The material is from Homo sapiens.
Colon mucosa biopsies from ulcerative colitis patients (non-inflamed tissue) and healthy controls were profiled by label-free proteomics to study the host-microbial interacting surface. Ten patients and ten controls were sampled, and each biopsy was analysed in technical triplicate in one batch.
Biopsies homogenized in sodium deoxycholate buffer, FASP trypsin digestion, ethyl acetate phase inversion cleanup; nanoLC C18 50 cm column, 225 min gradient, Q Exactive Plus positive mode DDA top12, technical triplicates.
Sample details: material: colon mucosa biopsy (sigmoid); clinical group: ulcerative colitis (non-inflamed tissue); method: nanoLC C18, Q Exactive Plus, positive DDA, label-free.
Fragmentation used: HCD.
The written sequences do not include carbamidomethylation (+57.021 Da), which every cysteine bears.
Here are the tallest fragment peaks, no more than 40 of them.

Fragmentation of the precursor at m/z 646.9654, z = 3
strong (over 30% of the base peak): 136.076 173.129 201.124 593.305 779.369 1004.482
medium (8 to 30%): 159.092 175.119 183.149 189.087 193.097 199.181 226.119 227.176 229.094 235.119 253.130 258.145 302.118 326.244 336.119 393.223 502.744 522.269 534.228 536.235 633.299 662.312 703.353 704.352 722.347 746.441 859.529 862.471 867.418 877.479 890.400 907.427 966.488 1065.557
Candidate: SLGYDIGNDPQGEAEFAR
Confidence: firm
Also possible: -
Calculated mass: 1937.8755 Da
Precursor mass error: -0.6 ppm
Bond coverage: 11 of 17
Species: Homo sapiens
Order not shown by the fragments: S1-L2, Y4-D5, I6-D9, F16-A17
Explained peaks: 779.369 y7 | 173.129 a2 | 593.305 y5 | 136.076 immonium Y | 1004.482 y9 | 201.124 b2 | 175.119 y1 | 393.223 y3 | 226.119 int(PQ) | 907.427 y8 | 890.400 y8-NH3 | 336.119 int(GYD) | 502.744 y9(2+) | 522.269 y4 | 722.347 y6 | 258.145 b3 | 536.235 b5